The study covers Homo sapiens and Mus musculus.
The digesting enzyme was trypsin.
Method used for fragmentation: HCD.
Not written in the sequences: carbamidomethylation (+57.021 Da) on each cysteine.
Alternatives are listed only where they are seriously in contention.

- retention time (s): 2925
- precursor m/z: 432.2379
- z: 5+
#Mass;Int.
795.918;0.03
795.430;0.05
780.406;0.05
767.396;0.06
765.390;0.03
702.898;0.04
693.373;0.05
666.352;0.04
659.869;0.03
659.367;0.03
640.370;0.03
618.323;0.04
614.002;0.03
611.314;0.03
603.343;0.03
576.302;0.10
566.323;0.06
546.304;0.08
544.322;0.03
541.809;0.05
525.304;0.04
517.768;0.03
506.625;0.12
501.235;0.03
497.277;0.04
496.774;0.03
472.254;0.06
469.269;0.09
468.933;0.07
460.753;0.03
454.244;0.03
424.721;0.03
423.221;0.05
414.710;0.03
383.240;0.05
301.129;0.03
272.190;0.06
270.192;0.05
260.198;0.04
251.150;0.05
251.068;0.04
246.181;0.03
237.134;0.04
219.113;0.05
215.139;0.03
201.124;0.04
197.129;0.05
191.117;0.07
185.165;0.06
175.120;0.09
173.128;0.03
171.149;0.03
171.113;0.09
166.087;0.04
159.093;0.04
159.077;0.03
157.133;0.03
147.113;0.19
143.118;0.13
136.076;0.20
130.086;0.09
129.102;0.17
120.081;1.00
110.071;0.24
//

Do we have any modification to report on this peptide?
No, there is none to report.

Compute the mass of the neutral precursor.
2156.153 Da, from (m/z − 1.00728) × 5.

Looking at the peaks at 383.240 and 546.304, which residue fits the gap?
The two peaks differ by 163.064; this matches tyrosine (Y), residue mass 163.063.

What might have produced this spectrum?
{"FAVLHGEAPRISVSFYHVK": "99%"}

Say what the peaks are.
| m/z | ion |
|---|---|
| 110.071 | imm(H) |
| 120.081 | imm(F) |
| 129.102 | y(1)-H2O |
| 130.086 | y(1)-NH3 |
| 136.076 | imm(Y) |
| 143.118 | internal-AV-CO |
| 147.113 | y(1) |
| 171.113 | internal-AV |
| 173.128 | internal-IS-CO |
| 191.117 | a(2) |
| 201.124 | internal-IS |
| 219.113 | b(2) |
| 237.134 | internal-HV |
| 246.181 | y(2) |
| 251.150 | internal-LH |
| 270.192 | internal-RI |
| 301.129 | internal-YH |
| 383.240 | y(3) |
| 454.244 | internal-EAPR |
| 546.304 | y(4) |
| 576.302 | y(15) 3+ |
| 614.002 | y(16) 3+ |
| 693.373 | y(5) |
| 780.406 | y(6) |
| 795.430 | y(14) 2+ |

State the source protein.
Eukaryotic translation initiation factor 3 subunit B (EIF3B, P55884, Homo sapiens), residues 577 to 595; the same sequence is also encoded elsewhere (other genes: 1).

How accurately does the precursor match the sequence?
The computed m/z is 432.2379; the error is therefore 0.0 ppm.